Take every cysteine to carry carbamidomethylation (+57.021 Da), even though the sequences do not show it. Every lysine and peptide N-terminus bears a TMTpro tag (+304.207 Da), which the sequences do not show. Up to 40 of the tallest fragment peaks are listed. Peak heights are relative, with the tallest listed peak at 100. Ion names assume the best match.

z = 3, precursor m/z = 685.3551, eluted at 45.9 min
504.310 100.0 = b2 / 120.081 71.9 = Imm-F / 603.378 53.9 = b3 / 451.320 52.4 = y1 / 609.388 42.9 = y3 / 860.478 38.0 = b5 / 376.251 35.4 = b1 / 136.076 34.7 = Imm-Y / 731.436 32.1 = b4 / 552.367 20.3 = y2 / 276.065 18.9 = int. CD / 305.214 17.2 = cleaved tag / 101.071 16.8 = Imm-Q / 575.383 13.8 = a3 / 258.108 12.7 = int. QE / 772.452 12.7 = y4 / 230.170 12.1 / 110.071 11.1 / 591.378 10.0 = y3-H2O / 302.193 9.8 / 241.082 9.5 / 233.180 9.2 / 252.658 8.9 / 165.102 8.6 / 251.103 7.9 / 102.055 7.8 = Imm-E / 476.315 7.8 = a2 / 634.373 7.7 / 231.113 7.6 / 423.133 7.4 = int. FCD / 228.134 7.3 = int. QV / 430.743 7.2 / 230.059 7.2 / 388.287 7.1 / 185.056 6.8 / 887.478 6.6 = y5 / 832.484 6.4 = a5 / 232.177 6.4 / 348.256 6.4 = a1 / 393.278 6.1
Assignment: AQVQEFCDYGTK (almost certain)
PTMs: only the fixed ones
Formula: C78[13C]14H142N18[15N]4O28S
Calculated mass: 2053.0436 Da
Precursor mass error: -0.0 ppm
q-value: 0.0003
Protein: N(6)-adenosine-methyltransferase catalytic subunit METTL3 (METTL3, Q86U44)
Organism: Homo sapiens
Neutral mass: 2053.043 Da

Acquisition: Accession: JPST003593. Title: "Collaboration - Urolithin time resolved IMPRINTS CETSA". Source organism: Homo sapiens. The sample: strain: HEK293; material: cells; fraction: 8. Protein cleavage by trypsin. Run on Q Exactive, fragmented with HCD.